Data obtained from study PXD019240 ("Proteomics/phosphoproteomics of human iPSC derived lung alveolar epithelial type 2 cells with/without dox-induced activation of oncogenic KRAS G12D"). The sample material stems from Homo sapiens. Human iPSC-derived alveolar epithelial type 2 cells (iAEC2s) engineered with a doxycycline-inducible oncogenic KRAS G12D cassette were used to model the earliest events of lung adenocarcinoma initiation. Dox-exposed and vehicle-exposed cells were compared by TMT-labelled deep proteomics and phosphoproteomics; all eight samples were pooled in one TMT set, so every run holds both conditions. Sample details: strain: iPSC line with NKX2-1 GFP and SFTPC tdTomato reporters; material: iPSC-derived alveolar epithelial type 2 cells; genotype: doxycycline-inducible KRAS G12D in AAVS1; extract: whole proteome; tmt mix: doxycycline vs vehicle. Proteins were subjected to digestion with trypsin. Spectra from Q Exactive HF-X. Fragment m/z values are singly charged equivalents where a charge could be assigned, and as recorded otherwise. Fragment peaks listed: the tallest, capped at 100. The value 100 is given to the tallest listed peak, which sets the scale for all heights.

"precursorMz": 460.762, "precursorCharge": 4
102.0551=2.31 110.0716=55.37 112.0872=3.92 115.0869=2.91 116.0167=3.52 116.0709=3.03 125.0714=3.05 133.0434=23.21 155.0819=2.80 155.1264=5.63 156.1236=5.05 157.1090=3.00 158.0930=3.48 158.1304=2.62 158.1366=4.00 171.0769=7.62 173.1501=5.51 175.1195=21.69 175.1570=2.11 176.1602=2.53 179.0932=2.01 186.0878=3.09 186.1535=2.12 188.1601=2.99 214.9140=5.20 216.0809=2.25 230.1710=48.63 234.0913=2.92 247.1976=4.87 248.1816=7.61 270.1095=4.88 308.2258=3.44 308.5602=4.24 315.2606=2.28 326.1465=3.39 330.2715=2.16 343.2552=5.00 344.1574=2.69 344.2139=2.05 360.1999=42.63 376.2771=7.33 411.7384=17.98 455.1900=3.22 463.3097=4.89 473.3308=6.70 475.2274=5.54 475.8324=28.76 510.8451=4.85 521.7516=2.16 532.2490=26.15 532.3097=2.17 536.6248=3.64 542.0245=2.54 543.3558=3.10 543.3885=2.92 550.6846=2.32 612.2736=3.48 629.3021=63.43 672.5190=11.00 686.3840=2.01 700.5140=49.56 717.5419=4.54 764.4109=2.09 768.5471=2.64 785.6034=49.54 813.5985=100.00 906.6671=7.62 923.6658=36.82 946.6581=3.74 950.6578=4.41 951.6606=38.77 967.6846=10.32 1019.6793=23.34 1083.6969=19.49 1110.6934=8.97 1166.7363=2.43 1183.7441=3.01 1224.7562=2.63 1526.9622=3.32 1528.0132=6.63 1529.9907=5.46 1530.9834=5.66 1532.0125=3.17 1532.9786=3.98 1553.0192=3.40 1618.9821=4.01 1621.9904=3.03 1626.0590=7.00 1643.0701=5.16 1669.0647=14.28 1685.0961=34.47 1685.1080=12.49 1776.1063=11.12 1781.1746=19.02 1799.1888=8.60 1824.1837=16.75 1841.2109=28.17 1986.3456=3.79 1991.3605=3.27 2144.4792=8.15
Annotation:
110.07 → imm(H)
112.09 → imm(R-NH3)
133.04 → imm(C(cam))
155.08 → int. PG
157.11 → y1-H2O+
158.09 → y1-NH3+
175.12 → y1+
186.09 → int. GQ
230.17 → intact tag
270.11 → int. PGD
315.26 → a1+
343.26 → b1+
360.20 → y3+
455.19 → int. PGDGQ
475.23 → y4+
475.83 → b4++
532.25 → y5+
612.27 → y6-NH3+
629.30 → y6+
672.52 → a2+
700.51 → b2+
785.60 → a3+
813.60 → b3+
950.66 → b4+
1110.69 → b5+
Candidates:
  [TMT6plex]-LK[TMT6plex]LHC[Carbamidomethyl]TPGDGQR (0.99)
Mods: a TMT 6/10/11-plex tag on the N-terminus, a TMT 6/10/11-plex tag on K2 and carbamidomethylation on C5; Formula: C73[13C]8H136N22[15N]2O22S; Explained intensity: 52%; Bond coverage: 10 of 11; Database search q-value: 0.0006; Protein's organism: Homo sapiens; Neutral mass: 1839.019 Da; Order taken from the database: G10-Q11